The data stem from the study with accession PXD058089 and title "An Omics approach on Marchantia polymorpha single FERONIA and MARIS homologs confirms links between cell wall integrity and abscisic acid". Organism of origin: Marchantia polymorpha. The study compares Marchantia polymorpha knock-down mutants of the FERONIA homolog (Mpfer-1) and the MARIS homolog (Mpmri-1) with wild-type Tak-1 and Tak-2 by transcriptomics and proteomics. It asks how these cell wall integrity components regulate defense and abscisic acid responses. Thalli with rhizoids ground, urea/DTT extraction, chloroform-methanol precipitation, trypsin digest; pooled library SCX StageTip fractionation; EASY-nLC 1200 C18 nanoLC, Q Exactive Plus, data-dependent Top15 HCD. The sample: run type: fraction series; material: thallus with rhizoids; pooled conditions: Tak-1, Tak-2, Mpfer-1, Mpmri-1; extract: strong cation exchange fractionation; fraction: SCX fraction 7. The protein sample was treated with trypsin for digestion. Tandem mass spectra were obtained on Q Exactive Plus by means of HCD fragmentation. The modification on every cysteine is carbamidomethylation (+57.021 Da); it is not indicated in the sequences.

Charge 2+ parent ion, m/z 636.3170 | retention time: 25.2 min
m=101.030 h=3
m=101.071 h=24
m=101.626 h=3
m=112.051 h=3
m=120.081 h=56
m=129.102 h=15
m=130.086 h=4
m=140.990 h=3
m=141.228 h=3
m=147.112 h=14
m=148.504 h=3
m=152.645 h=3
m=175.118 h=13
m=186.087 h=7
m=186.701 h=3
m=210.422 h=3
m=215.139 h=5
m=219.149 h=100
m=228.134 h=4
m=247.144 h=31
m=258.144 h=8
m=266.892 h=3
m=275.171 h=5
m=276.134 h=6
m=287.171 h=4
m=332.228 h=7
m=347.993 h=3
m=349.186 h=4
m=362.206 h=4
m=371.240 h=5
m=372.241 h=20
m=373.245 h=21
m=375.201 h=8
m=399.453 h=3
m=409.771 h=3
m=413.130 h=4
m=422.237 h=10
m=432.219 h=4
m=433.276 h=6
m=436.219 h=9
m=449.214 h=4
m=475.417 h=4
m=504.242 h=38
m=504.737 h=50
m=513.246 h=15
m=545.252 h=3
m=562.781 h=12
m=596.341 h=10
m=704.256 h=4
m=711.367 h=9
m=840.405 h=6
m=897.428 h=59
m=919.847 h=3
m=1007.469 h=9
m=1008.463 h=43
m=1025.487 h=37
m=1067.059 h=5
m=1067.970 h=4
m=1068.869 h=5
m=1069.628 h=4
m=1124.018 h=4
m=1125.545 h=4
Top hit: FVQGEDYTGKK - 0.99
Modified residues: none | Theoretical neutral mass: 1270.6194 Da | Share of listed intensity explained: 75% | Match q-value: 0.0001 | Taxon: Marchantia polymorpha | Residues whose order the peaks leave open: G9-K10
Marked peaks: 101.071 [Q immonium], 120.081 [F immonium], 129.102 [y1-H2O], 130.086 [y1-NH3], 147.112 [y1], 186.087 [internal QG], 219.149 [a2], 228.134 [internal VQ], 247.144 [b2], 287.171 [internal TGK], 332.228 [y3], 375.201 [b3], 432.219 [b4], 433.276 [y4], 449.214 [y8^2+], 504.242 [y9-H2O^2+], 504.737 [y9-NH3^2+], 513.246 [y9^2+], 562.781 [y10^2+], 596.341 [y5], 711.367 [y6], 840.405 [y7], 897.428 [y8], 1007.469 [y9-H2O], 1008.463 [y9-NH3], 1025.487 [y9]